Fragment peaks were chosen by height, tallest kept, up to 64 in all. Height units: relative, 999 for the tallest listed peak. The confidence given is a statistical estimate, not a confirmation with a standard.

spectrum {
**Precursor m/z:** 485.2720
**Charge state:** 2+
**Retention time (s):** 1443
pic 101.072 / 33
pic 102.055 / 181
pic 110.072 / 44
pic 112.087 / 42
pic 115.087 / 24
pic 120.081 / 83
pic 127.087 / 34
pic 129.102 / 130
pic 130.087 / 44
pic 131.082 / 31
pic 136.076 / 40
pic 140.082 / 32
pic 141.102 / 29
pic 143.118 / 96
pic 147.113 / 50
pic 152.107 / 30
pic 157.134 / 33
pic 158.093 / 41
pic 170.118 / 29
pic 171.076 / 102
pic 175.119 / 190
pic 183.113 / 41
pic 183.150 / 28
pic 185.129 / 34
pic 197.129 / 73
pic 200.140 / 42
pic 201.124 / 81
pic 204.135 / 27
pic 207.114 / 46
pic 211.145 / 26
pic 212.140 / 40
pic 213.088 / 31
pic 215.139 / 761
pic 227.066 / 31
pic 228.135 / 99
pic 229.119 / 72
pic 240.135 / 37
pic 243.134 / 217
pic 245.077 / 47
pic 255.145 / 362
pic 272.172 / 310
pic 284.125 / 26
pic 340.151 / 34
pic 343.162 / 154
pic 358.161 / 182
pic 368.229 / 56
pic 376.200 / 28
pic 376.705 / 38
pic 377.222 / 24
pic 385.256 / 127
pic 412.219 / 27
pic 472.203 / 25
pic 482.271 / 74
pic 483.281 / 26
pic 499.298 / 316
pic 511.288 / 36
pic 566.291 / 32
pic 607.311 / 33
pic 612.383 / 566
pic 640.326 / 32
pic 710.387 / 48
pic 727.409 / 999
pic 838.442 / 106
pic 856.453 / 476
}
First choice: LEDLNLPR (high)
Modifications: none
Elemental formula: C42H72N12O14
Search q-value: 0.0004
Labelled peaks:
102.06,Imm-E
112.09,Imm-R-NH3
158.09,y1-NH3
175.12,y1
183.15,internal-LP-CO
200.14,internal-LN-CO
201.12,internal-DL-CO
211.15,internal-LP
215.14,a2
227.07,internal-ED-H2O
228.14,internal-LN
229.12,internal-DL
243.13,b2
245.08,internal-ED
255.15,y2-NH3
272.17,y2
340.15,b3-H2O
343.16,internal-DLN
358.16,b3
368.23,y3-NH3
385.26,y3
472.20,internal-EDLN
482.27,y4-NH3
499.30,y4
612.38,y5
710.39,y6-NH3
727.41,y6
838.44,y7-H2O
856.45,y7

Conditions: The sample originates from Methylomonas sp. The study asks why a single-point mutation (L219M) in alanyl-tRNA synthetase raises lactate tolerance in the methanotroph Methylomonas sp. DH-1. Whole-cell proteomes of strains carrying wild-type AlaRS or AlaRS L219M were compared under normal growth and lactate stress. Cell lysate proteins (100 µg) in TEAB reduced with DTT, alkylated with IAA, trypsin-digested, desalted on Oasis HLB; nanoLC on PepMap C18 50 cm, 130 min gradient; Q Exactive Plus positive mode, data-dependent top 12. Sample conditions: strain: DH-1; material: cells; medium: nitrate mineral salts medium with 20% methane. enzyme=trypsin. Recorded with HCD fragmentation (instrument: Q Exactive Plus).